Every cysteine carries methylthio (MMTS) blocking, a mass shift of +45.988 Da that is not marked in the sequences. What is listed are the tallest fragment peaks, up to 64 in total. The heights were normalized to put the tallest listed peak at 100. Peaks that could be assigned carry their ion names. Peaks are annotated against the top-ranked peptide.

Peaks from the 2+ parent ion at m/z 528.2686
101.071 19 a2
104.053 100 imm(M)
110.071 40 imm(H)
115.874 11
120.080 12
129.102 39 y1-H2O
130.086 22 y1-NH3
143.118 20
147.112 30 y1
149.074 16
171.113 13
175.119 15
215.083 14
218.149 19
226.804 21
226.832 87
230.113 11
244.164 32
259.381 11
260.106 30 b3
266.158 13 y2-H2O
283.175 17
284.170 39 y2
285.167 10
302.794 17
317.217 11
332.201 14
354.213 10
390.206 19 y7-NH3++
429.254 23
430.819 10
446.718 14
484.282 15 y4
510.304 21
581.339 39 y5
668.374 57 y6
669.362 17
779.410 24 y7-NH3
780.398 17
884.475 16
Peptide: GAMQSPSLHK (0.99)
Modifications: none
Molecular formula: C44H74N14O14S
Matched intensity: 50%
Cleavages seen: 6 of 9
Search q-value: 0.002
Protein match: Elongation factor Ts, mitochondrial (TSFM, P43897)
Species: Homo sapiens
Precursor neutral mass: 1054.523 Da
Peptide ends: one end was not made by the enzyme
Order not shown by the fragments: G1-M3, S7-L8

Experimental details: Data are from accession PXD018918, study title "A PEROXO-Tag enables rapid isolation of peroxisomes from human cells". Organism of origin: Homo sapiens. Protein digestion was performed with trypsin. Note that the instrument was Q Exactive HF-X.